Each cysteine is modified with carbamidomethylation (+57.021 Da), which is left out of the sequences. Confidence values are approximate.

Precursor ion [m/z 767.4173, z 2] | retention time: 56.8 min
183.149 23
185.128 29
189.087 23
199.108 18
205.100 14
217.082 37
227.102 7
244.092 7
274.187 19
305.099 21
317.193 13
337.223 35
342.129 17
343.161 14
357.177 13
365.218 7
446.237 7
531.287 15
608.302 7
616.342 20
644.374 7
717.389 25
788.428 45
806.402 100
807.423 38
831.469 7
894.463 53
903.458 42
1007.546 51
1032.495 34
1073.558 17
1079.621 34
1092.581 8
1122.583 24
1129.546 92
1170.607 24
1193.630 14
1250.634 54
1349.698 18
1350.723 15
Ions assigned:
274.187: y2+
531.287: y4+
644.374: y5+
807.423: y6+
894.463: y7+
1007.546: y8+
1122.583: y9+
1193.630: y10+
1250.634: y11+
1349.698: y12+
185.128: b2+
244.092: internal GAD
343.161: internal VGAD
357.177: internal QEV
Match: AIVGADLSYIQEVR (99%)
Modifications: none; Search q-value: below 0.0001; Protein: Putative ribosomal protein L24 (LMXM_36_1070, E9ASM7); Location: 85-98; Taxon: Leishmania mexicana; Order not fixed by the main ion series: A1-I2, Q11-E12, V13-R14
Likely co-fragmented peptide: SEFPGPIPTWSSTK, 2+, precursor 767.38. Ions: b2+ 217.082, y5+ 608.302, y7+ 806.402, y10+ 1073.558, y11+ 1170.607

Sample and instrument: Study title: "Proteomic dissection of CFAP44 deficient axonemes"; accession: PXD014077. Organism(s): Leishmania mexicana MHOM/GT/2001/U1103. Conditions of this sample: strain: MHOM/GT/2001/U1103 Cas9 T7; material: flagellar skeletons (axonemes) of promastigotes; genotype: parental (Cas9 T7); extract: detergent- and salt-insoluble flagellar skeleton fraction. The digesting enzyme was trypsin. Which instrument and fragmentation? Q Exactive and HCD.